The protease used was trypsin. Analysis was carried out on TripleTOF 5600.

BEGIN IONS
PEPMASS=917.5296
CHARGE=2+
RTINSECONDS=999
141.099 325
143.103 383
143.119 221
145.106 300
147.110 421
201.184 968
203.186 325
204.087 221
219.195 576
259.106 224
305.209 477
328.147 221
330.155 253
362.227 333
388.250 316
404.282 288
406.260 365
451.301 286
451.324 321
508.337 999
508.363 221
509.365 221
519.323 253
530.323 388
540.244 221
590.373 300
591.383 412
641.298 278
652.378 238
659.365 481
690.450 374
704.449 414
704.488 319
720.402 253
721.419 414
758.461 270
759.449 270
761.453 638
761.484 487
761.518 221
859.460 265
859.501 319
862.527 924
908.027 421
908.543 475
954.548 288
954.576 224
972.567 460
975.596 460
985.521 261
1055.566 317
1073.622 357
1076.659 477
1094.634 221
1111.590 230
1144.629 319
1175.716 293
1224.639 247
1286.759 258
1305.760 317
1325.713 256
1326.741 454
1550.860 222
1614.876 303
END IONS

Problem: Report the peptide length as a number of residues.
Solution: 13 residues in total.

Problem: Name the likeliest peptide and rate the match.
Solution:
1. [+304.2054]-PGAEVTITGPVGK[+304.2054] 0.99

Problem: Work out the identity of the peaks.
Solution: 305.209 -> whole tag, 451.324 -> y1, 508.337 -> y2, 530.323 -> b3, 590.373 -> y3-NH3, 659.365 -> b4, 704.449 -> y4, 758.461 -> b5, 761.484 -> y5, 859.501 -> b6, 862.527 -> y6, 908.543 -> prec-H2O++, 954.548 -> b7-H2O, 972.567 -> b7, 975.596 -> y7, 1055.566 -> b8-H2O, 1073.622 -> b8, 1076.659 -> y8, 1175.716 -> y9, 1286.759 -> y10-H2O, 1326.741 -> b11

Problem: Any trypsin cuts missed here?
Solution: None present.

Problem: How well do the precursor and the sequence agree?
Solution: Computed m/z 917.5483, giving -20.4 ppm error.

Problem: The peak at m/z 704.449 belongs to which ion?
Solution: The peak at m/z 704.449 is the ion y4, which here means the last 4 residues (PVGK), charge 1+.